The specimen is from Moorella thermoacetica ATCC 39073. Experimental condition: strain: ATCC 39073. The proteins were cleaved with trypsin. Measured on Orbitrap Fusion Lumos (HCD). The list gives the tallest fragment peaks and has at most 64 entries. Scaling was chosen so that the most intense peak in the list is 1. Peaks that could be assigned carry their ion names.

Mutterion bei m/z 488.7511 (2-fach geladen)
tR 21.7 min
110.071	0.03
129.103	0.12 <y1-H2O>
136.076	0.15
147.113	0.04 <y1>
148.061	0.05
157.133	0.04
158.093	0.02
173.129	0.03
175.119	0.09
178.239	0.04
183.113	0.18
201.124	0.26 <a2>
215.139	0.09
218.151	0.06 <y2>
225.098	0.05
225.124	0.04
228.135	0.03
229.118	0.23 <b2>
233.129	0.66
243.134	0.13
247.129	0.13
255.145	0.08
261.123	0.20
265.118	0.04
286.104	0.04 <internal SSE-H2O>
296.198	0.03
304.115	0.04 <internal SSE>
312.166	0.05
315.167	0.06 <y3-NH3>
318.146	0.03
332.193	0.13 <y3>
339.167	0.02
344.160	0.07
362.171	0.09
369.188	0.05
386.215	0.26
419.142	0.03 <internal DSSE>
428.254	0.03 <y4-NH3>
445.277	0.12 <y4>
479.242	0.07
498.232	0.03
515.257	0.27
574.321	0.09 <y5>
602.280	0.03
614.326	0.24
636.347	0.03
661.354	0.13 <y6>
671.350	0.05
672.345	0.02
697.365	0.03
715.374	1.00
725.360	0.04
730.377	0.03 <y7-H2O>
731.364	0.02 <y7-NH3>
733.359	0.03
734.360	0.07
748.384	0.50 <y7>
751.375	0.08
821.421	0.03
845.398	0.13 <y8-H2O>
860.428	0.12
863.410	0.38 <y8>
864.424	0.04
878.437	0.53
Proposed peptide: LDSSELNAK
Confidence: 0.99
Elemental formula: C40H69N11O17
Monoisotopic mass: 975.4873 Da
Matched intensity: 31%
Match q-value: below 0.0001